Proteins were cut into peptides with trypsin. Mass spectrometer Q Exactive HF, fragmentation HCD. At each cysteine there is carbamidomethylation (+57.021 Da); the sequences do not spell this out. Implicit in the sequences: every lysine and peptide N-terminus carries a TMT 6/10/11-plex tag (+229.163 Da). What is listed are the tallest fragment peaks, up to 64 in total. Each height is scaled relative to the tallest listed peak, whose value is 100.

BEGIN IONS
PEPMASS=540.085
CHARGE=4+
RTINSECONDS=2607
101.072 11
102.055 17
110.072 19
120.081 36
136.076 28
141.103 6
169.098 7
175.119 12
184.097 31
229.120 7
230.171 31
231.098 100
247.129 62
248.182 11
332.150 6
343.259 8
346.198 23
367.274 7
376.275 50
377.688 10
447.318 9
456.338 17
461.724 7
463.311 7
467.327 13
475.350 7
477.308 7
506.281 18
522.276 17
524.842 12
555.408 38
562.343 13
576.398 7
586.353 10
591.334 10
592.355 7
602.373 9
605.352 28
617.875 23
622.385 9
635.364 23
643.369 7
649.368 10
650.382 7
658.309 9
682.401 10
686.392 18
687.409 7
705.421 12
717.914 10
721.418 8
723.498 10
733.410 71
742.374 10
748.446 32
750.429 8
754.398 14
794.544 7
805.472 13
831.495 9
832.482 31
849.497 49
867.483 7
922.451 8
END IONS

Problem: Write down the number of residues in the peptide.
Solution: Number of residues: 14.

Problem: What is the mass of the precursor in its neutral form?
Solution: 2156.311 Da [(m/z − 1.00728) × 4].

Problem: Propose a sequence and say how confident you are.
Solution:
1. LLVPAAEGEDSLKK (99%)

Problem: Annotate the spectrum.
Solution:
376.275  y(1)
367.274  y(2)++
467.327  y(4)++
524.842  y(5)++
617.875  y(7)++
682.401  y(8)++
717.914  y(9)++
343.259  b(1)
456.338  b(2)
555.408  b(3)
723.498  b(5)
794.544  b(6)
102.055  immonium E
230.171  intact tag

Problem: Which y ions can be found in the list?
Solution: y1, y2, y4, y5, y7, y8 and y9.

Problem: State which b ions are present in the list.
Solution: b1, b2, b3, b5 and b6.

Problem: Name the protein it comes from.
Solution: KH domain-containing RNA-binding protein QKI (Qki, Q91XU1), residues 178 to 191 (shared; other genes: 1).